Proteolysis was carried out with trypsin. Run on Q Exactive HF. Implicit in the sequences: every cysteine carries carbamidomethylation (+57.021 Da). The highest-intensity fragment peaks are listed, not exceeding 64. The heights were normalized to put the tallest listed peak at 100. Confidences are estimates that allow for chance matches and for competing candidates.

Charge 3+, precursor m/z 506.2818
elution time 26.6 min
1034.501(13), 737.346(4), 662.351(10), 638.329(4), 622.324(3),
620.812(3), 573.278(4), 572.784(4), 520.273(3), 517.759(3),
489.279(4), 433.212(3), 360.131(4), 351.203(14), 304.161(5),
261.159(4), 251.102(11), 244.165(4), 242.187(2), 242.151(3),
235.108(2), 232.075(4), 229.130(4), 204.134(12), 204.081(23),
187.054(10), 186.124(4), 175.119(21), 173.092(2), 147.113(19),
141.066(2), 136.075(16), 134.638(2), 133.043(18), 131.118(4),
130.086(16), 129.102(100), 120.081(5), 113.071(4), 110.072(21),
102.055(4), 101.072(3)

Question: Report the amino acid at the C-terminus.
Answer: R, that is, arginine.

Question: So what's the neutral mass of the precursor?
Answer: Multiplying (m/z − 1.00728) by 3 gives a neutral mass of 1515.824 Da.

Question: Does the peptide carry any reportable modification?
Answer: No, nothing to report.

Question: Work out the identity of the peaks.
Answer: y1 +R 175.119, y2 +E 304.161, y3 +E 433.212, y5 +TK 662.351, y9 1034.501, y9^2 517.759, y11^2 +LQ 638.329, b2 +LK 242.187, y10-H2O^2 572.784, y10-NH3^2 573.278, imm Q 101.072, imm E 102.055

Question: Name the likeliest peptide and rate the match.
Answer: LKLQSGEVTKEER [98%]

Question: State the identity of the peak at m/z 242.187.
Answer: m/z 242.187 corresponds to b2, i.e. the first 2 residues (LK), charge 1+.

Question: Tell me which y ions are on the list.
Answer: y1, y2, y3, y5, y9 and y11.

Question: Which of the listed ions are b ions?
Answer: b2.

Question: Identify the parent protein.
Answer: Putative monooxygenase p33MONOX (KIAA1191, Q96A73), residues 155 to 167.